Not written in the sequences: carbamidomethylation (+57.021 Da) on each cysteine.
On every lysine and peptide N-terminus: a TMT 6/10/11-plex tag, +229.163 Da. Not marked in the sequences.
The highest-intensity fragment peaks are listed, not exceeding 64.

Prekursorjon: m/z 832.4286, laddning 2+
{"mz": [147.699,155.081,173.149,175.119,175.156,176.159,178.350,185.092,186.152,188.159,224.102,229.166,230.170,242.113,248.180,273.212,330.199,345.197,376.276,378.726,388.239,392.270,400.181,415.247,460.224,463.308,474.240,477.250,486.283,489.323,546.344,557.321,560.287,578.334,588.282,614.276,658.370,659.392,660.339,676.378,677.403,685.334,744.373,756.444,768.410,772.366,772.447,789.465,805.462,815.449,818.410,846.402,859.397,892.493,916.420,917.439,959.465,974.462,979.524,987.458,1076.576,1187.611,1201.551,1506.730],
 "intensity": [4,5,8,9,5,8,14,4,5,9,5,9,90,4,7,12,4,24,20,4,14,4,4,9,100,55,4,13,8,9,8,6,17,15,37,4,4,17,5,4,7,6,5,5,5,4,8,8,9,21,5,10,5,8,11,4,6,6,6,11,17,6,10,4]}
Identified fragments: y1 +K 376.276, y2 +S 463.308, y3 +D 578.334, y4 +V 677.403, y6 +GA 805.462, y7 +S 892.493, y8 +S 979.524, y9 +P 1076.576, y11++ +DQ 660.339, b1 +D 345.197, b2 +D 460.224, b3 +Q 588.282, b4 +P 685.334, b5 +S 772.366, b6 +S 859.397, b7 +G 916.420, b8 +A 987.458, b10 +VD 1201.551, y4-H2O 659.392, y10-NH3 1187.611, a3 560.287, a5 744.373, a8 959.465, PS internal 185.092, QPSS internal 400.181, intact tag 230.170
Proposed sequence: DDQPSSGAVDSK, near certain, 99%
Formula: C63[13C]8H116N16[15N]2O27 | Calculated monoisotopic mass: 1662.8466 Da | Matched intensity: 64% | Bond coverage: 11 of 11 | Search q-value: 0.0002 | From protein: Rho GTPase-activating protein 18 (Arhgap18, Q8K0Q5) | Location: 203-214 | Order taken from the database: none

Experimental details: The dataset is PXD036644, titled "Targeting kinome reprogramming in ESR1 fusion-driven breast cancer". Species in the dataset: Homo sapiens and Mus musculus. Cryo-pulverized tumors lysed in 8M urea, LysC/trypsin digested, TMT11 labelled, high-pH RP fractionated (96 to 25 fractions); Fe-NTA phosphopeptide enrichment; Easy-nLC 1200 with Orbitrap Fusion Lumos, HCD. Experimental condition: material: patient-derived xenograft tumor; clinical group: ER-positive breast cancer; fraction: 05. Peptides were produced with trypsin as the protease. Dissociation method: HCD.